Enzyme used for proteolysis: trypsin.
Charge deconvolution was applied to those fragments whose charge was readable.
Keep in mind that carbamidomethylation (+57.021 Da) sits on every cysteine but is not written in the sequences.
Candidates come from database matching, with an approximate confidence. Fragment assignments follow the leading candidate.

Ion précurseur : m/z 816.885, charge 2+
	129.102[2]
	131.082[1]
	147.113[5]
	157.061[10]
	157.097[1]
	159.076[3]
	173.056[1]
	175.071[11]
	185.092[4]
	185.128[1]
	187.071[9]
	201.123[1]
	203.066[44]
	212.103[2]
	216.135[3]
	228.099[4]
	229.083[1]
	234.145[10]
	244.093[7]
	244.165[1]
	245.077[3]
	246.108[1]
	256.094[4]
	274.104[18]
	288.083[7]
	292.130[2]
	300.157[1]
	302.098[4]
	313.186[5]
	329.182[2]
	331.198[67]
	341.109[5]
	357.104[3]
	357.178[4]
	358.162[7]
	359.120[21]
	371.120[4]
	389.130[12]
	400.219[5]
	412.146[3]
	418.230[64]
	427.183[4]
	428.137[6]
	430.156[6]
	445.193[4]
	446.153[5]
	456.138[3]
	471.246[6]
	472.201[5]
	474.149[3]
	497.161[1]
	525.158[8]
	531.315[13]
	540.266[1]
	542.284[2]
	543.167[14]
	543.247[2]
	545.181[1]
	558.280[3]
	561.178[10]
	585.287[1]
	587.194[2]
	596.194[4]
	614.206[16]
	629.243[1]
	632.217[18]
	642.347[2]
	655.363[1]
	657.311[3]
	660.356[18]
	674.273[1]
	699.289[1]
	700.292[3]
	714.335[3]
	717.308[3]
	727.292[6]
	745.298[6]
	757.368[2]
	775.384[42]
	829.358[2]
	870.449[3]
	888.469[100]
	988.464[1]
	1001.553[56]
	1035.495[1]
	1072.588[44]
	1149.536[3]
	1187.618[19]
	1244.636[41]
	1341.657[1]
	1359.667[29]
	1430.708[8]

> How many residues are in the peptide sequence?
It contains 16 residues.

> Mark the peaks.
y8 at 888.47, y3 at 331.20, y4 at 418.23, y9 at 1001.55, b2 at 203.07, y10 at 1072.59, y7 at 775.38, y12 at 1244.64, y13 at 1359.67, internal-DADG at 359.12, y11 at 1187.62, y6 at 660.36, b3 at 274.10, b7 at 632.22, b7-H2O at 614.21, b6-H2O at 543.17, y5 at 531.32, b4 at 389.13, a2 at 175.07, y2 at 234.15, b6 at 561.18, internal-DA at 187.07, y14 at 1430.71, internal-DGD at 288.08, internal-IDE at 358.16, internal-ADG at 244.09, b5-H2O at 428.14, internal-IIDE at 471.25, b8 at 745.30, b8-H2O at 727.29, y1 at 147.11, y3-H2O at 313.19, y4-H2O at 400.22, b5 at 446.15, b4-H2O at 371.12, internal-DEIS at 445.19, internal-GDAI at 357.18, internal-SP at 185.09, internal-DAD at 302.10, b3-H2O at 256.09, internal-DA-CO at 159.08, a8 at 717.31, y8-H2O at 870.45, y2-H2O at 216.14, internal-DE at 245.08, y6-H2O at 642.35, y1-H2O at 129.10, y7-H2O at 757.37, a3 at 246.11, internal-DAI at 300.16, internal-DG at 173.06, internal-AI at 185.13, y13-H2O at 1341.66, internal-SP-CO at 157.10, internal-IS at 201.12

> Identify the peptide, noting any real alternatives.
SDADGDAIIDEISPSK, 99%